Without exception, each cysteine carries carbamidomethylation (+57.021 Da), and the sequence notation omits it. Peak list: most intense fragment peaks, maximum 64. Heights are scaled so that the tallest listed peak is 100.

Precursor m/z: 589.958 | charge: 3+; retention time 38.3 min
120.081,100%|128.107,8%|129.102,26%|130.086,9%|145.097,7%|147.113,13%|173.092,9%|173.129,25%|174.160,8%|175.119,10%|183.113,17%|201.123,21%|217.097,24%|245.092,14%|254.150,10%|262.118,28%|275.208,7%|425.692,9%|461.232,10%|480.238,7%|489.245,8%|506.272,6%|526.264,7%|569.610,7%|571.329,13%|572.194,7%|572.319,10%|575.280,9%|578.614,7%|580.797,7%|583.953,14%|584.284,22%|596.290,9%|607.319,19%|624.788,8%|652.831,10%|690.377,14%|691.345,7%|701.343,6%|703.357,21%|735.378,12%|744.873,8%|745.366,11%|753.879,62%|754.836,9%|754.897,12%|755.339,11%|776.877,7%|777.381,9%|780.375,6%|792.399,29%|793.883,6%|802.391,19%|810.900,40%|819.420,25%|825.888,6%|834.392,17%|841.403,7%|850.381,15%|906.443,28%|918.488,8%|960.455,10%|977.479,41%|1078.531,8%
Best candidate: no confident match
Neutral mass: 1766.852 Da

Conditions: Sample details: organism: Lactiplantibacillus plantarum; strain: PCM 2675; material: extracellular vesicles; medium: MRS agar. Peptides were generated by digestion with trypsin. MS/MS acquired on Q Exactive HF.